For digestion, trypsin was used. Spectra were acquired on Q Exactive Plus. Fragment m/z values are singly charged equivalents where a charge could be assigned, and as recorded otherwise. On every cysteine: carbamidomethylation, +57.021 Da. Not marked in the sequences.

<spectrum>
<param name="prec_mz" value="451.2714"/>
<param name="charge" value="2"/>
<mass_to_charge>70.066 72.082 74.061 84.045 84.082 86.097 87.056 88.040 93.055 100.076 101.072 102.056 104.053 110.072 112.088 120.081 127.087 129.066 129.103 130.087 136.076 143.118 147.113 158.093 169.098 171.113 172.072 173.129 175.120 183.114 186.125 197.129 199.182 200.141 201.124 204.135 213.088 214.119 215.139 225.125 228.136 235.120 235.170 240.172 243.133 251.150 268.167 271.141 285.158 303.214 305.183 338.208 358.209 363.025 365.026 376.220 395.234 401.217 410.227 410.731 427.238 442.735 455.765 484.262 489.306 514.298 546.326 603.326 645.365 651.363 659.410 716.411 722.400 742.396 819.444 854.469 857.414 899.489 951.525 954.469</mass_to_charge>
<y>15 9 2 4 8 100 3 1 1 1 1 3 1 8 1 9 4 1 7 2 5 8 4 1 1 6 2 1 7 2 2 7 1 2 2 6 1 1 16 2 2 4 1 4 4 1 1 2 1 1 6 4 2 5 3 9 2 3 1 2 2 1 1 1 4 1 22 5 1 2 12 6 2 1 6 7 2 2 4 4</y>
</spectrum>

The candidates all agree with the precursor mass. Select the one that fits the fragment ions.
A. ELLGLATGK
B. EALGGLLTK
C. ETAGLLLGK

A.

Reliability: 99%
Fragment annotation:
y1: 147.113
y2: 204.135
y3: 305.183
y4: 376.220
y5: 489.306
y6: 546.326
y7: 659.410
b2: 243.133
y1-H2O: 129.103
y1-NH3: 130.087
y2-H2O: 186.125
y4-H2O: 358.209
b2-H2O: 225.125
b3-H2O: 338.208
b4-H2O: 395.234
a1: 102.056
a2: 215.139
internal LG-CO: 143.118
internal LG: 171.113
T immonium: 74.061
E-H2O immonium: 84.045
K-NH3 immonium: 84.082
L/I immonium: 86.097